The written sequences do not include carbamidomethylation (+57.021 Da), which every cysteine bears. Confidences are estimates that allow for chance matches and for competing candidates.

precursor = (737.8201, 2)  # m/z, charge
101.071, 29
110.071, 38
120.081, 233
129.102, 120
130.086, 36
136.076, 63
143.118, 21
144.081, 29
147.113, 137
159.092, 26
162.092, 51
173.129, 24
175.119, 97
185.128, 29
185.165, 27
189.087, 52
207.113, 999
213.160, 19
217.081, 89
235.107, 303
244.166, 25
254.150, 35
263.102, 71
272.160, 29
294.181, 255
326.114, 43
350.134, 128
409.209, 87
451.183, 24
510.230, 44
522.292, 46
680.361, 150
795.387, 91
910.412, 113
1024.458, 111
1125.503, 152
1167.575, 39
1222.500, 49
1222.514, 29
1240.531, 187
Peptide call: SFDTNDDGTLDFK
Assignment confidence: 99%
Other candidates: n/a
Modified residues: none; Formula: C63H91N15O26; Explained intensity: 84%; Neutral mass: 1473.626 Da; Stretches of unproven order: S1-F2, G8-T9
Peak identities: 207.113 -> a2, 235.107 -> b2, 294.181 -> y2, 120.081 -> imm(F), 1240.531 -> y11, 1125.503 -> y10, 680.361 -> y6, 147.113 -> y1, 350.134 -> b3, 129.102 -> y1-H2O, 910.412 -> y8, 1024.458 -> y9, 795.387 -> y7, 217.081 -> internal-DT, 409.209 -> y3, 263.102 -> internal-FD, 189.087 -> internal-DT-CO, 522.292 -> y4, 130.086 -> y1-NH3, 254.150 -> internal-GTL-H2O, 1222.514 -> y11-H2O, 272.160 -> internal-GTL, 451.183 -> b4

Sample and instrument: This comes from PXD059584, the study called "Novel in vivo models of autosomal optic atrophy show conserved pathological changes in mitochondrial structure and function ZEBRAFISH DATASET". The analysed material came from Danio rerio. Sample details: material: larval heads. Proteins were digested with trypsin. Measured on Q Exactive. Multiply charged fragments may be listed at their singly charged m/z, since the data were charge-deconvoluted.